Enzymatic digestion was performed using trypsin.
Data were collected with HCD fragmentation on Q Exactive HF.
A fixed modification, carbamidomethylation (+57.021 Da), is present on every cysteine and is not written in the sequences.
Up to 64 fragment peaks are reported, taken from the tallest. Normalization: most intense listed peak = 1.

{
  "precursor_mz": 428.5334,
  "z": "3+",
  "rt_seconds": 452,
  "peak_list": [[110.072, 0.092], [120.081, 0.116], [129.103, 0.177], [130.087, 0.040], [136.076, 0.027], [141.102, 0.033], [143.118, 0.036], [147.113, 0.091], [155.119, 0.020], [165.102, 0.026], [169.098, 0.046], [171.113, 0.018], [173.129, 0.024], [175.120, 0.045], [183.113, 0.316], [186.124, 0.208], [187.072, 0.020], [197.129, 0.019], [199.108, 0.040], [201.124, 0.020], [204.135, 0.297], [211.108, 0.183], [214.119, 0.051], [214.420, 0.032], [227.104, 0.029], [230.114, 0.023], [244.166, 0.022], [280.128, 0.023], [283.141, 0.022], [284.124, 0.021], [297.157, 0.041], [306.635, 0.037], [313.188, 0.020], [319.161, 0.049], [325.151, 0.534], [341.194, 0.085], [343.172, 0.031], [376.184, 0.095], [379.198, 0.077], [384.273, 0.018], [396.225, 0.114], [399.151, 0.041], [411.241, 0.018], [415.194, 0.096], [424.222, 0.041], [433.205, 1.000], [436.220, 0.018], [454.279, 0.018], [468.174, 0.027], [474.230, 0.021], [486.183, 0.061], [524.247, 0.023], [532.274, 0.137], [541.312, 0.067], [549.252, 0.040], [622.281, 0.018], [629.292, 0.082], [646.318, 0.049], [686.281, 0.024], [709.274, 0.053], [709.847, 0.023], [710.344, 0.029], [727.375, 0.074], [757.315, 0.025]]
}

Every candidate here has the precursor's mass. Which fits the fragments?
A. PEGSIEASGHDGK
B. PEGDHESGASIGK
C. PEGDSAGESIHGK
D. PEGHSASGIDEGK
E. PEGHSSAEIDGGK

C
b and y ions with a match: 5 for A, 5 for B, 10 for C, 4 for D and 5 for E.

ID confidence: very high
Interpreted peaks:
* 110.072 = Imm-H
* 129.103 = y(1)-H2O
* 130.087 = y(1)-NH3
* 147.113 = y(1)
* 186.124 = y(2)-H2O
* 199.108 = a(2)
* 204.135 = y(2)
* 227.104 = b(2)
* 284.124 = b(3)
* 341.194 = y(3)
* 399.151 = b(4)
* 454.279 = y(4)
* 468.174 = b(5)-H2O
* 486.183 = b(5)
* 541.312 = y(5)
* 710.344 = y(7)-NH3
* 727.375 = y(7)